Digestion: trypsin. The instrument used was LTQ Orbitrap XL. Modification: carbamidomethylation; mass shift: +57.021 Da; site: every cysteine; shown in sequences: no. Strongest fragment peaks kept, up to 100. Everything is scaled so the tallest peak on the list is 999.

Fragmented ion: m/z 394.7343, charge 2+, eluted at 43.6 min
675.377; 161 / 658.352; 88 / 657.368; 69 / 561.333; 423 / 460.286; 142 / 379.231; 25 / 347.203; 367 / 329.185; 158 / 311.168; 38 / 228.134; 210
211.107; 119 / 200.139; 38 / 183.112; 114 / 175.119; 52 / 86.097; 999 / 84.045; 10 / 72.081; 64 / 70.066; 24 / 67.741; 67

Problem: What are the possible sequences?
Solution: LNTIATR
Match probability: 0.99
Could also be: none

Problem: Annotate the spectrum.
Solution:
175.119: y1 +R
347.203: y3 +AT
460.286: y4 +I
561.333: y5 +T
675.377: y6 +N
228.134: b2 +LN
329.185: b3 +T
657.368: y6-H2O
658.352: y6-NH3
211.107: b2-NH3
311.168: b3-H2O
200.139: a2
86.097: Imm-L/I